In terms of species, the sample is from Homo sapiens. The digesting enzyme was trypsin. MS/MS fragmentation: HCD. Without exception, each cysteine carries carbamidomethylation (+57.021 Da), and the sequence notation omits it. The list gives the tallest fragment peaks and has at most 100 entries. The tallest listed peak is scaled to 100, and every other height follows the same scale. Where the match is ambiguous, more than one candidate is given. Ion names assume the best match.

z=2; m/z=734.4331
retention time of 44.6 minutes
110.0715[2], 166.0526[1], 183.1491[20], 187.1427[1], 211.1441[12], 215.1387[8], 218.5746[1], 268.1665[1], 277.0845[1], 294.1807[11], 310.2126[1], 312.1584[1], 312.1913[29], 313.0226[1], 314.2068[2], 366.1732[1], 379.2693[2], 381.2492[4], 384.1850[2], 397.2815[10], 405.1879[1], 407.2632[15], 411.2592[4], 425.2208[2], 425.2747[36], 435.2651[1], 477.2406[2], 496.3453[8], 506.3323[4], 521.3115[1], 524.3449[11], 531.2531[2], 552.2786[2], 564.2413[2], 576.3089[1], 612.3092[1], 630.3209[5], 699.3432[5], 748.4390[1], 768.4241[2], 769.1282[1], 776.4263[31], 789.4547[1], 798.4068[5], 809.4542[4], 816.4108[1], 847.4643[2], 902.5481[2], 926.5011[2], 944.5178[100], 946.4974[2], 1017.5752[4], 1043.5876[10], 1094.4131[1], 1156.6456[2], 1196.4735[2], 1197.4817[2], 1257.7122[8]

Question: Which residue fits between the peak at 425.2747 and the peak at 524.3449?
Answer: The spacing comes out at 99.0702. That corresponds to valine (V), residue mass 99.0684.

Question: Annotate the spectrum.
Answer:
183.1491  a2
187.1427  IT-CO internal
211.1441  b2
215.1387  IT internal
268.1665  VPA internal
294.1807  b3-H2O
310.2126  LVP internal
312.1913  b3
314.2068  TLV internal
381.2492  LVPA internal
384.1850  PGTQ internal
397.2815  a4
407.2632  b4-H2O
411.2592  TLVP internal
425.2747  b4
496.3453  a5
506.3323  b5-H2O
521.3115  y4
524.3449  b5
531.2531  PGTQF internal
552.2786  PAPGTQ internal
630.3209  PGTQFV internal
776.4263  y7
847.4643  y8
926.5011  y9-H2O
944.5178  y9
1043.5876  y10
1257.7122  y12

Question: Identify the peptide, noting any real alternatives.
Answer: PITLVPAPGTQFVK (0.99)

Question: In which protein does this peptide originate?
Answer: Pogo transposable element with ZNF domain (POGZ, Q7Z3K3), residues 184 to 197.

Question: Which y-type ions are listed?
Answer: y4, y7, y8, y9, y10 and y12.

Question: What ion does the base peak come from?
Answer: That's y9 at m/z 944.5178, in other words the last 9 residues (PAPGTQFVK), charge 1+.

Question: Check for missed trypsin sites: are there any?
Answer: The peptide contains none.